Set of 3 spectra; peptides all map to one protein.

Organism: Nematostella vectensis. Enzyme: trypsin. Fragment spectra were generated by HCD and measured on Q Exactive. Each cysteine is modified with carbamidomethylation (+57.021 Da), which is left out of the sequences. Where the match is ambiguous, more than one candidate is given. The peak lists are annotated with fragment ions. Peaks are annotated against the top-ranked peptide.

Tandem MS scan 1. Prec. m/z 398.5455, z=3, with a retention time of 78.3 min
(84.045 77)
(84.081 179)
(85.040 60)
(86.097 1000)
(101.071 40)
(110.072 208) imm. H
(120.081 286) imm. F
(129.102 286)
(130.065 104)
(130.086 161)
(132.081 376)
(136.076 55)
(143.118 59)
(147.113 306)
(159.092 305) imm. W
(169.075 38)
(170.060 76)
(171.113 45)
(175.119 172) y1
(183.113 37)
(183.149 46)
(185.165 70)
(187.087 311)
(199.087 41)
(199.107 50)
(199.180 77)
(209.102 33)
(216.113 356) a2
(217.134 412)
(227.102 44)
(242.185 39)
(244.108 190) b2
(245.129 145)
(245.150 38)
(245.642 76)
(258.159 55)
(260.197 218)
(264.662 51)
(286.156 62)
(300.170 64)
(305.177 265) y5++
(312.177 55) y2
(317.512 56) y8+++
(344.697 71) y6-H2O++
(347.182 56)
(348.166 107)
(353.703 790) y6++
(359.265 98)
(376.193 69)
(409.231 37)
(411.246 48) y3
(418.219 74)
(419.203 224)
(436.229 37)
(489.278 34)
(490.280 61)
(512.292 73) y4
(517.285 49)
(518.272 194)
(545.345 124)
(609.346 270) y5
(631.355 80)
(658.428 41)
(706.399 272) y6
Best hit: GWPFPPTVHR
Certainty: near certain, 99%

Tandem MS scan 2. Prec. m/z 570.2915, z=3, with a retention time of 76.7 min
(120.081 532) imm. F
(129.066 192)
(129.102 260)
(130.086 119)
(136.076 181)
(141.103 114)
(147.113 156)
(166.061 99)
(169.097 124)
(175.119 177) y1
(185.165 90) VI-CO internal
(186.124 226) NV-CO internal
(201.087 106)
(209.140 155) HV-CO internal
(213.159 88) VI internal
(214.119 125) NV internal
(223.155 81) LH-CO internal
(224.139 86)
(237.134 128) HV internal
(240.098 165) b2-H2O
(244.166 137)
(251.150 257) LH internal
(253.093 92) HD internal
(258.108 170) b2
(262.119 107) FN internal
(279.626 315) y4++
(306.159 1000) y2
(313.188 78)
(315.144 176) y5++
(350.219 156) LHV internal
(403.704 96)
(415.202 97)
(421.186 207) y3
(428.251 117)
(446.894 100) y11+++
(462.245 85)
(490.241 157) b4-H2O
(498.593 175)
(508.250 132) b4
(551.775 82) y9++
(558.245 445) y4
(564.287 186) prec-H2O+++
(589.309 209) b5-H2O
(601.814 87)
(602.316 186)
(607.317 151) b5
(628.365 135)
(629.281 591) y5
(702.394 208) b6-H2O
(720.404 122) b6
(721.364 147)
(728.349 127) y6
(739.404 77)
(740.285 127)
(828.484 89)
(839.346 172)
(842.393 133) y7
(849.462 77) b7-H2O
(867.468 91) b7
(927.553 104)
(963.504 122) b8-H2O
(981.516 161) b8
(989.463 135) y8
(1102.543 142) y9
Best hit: EQLHVIFNVAHDMR
Certainty: near certain, 99%

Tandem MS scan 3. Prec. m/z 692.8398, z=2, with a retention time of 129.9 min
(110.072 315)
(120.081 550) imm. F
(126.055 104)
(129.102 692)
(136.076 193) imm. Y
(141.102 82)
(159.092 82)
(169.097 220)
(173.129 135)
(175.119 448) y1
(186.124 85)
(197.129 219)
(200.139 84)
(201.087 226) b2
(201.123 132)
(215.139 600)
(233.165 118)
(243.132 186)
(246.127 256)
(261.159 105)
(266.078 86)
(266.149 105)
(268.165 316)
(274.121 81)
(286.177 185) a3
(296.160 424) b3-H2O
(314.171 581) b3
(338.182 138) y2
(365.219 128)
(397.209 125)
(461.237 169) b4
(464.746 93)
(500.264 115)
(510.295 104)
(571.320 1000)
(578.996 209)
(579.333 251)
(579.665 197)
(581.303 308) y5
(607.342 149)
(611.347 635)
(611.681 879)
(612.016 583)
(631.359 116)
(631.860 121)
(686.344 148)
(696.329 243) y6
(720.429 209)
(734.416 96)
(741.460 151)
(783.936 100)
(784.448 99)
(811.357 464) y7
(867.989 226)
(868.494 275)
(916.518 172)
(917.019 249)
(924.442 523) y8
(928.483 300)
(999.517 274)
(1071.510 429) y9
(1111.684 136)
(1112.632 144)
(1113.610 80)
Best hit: [Acetyl]-ASLFLDDGSVYR
Certainty: near certain, 99%

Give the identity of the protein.
Multifunctional protein CAD (NEMVEDRAFT_v1g189113, A7SF31).